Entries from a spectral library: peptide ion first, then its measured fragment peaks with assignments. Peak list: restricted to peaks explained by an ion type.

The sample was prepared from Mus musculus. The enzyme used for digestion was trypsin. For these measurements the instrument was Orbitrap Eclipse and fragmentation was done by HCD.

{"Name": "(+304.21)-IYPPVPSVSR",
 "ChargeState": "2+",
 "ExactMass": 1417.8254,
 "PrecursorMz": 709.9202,
 "masses": [136.075, 158.092, 167.081, 169.133, 175.119, 185.092, 195.113, 197.128, 245.124, 261.123, 262.151, 266.150, 284.160, 294.181, 305.214, 344.196, 358.176, 361.219, 371.192, 390.303, 418.298, 419.743, 457.245, 478.266, 528.278, 545.304, 553.367, 577.334, 581.362, 678.414, 700.915, 741.426, 820.468, 821.452, 838.478, 846.541, 874.536, 983.530, 984.518, 1001.541],
 "heights": [8, 5, 5, 3, 25, 6, 4, 3, 4, 6, 5, 9, 6, 17, 46, 6, 4, 3, 6, 54, 100, 5, 7, 3, 21, 28, 9, 6, 74, 5, 6, 19, 7, 33, 99, 6, 21, 5, 6, 66],
 "label": ["imm(Y)", "y1-NH3", "PS-H2O internal", "PV-CO internal", "y1", "PS internal", "PP internal", "PV internal", "y2-NH3", "YP internal", "y2", "VPS-H2O internal", "VPS internal", "PPV internal", "intact tag", "y3-NH3", "YPP internal", "y3", "PSVS internal", "a1", "b1", "y8++", "YPPV internal", "PPVPS internal", "y5-NH3", "y5", "a2", "PPVPSV internal", "b2", "b3", "parent-H2O++", "y7", "y8-H2O", "y8-NH3", "y8", "a5", "b5", "y9-H2O", "y9-NH3", "y9"]}
How sure: very strong, 99%